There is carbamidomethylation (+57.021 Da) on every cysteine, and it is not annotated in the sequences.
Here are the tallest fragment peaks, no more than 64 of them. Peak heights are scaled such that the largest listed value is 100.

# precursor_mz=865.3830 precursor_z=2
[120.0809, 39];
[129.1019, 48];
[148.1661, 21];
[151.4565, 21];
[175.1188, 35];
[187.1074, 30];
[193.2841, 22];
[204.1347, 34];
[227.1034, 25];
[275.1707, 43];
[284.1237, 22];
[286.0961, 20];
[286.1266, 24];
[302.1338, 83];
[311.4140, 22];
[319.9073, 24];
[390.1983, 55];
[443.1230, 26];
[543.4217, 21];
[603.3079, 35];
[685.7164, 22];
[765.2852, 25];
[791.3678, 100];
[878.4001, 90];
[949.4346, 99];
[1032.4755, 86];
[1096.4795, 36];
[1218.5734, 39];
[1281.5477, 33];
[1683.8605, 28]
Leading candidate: VSDFGQM(+15.99)ASGMNVDAGK
Posterior probability: 99%
Modified residues: oxidation on M7
Precursor mass error: +3.9 ppm
Backbone bonds with an ion: 11 of 16
Residues the ladder does not order: V1-S2, G5-Q6, G10-M11, N12-V13, G16-K17
Peak annotations: 120.0809 -> imm(F); 129.1019 -> y1-H2O; 187.1074 -> b2; 204.1347 -> y2; 275.1707 -> y3; 284.1237 -> b3-H2O; 302.1338 -> b3; 390.1983 -> y4; 603.3079 -> y6; 791.3678 -> y8; 878.4001 -> y9; 949.4346 -> y10; 1032.4755 -> y11-CH4SO; 1096.4795 -> y11; 1281.5477 -> y13

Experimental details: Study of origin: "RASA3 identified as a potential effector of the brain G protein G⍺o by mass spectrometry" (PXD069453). The sample was taken from Mus musculus. Digestion of the proteins employed trypsin. The measurements used Q Exactive Plus as the mass spectrometer and HCD for fragmentation.